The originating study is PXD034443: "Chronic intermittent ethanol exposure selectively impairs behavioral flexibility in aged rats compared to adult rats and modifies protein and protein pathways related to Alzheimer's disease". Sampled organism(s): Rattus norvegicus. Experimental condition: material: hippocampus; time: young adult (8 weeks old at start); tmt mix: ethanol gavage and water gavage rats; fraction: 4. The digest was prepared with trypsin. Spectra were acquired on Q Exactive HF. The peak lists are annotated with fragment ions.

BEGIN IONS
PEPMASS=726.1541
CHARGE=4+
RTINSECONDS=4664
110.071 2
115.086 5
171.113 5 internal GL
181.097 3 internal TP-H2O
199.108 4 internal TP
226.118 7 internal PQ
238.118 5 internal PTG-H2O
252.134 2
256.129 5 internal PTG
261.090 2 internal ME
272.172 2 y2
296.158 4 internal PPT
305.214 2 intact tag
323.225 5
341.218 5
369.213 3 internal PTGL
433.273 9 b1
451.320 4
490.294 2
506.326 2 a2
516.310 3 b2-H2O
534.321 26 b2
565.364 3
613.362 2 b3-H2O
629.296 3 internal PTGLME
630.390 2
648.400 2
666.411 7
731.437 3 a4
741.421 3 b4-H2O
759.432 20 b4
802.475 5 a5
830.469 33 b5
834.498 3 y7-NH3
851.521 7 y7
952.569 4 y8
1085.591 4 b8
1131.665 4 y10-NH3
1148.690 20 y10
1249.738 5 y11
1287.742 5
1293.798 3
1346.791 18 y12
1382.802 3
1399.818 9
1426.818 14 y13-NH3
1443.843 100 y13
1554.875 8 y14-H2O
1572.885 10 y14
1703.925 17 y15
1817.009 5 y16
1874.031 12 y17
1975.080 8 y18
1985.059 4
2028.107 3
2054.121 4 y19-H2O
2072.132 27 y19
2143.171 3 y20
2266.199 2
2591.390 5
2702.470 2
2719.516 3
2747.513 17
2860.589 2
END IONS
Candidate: [+304.2071]-QTPQAPTGLMEPPTPVTPVVQRPR (prob. 99%)
PTMs: a TMTpro tag on the N-terminus
Formula: C122[13C]7H214N34[15N]2O37S
Calculated monoisotopic mass: 2900.5867 Da
Error: +0.2 ppm
Explained intensity: 82%
Bond coverage: 16 of 23
Protein's organism: Rattus norvegicus
Neutral mass: 2900.587 Da
Order not fixed by the main ion series: P3-Q4, P15-V16, P18-R22, P23-R24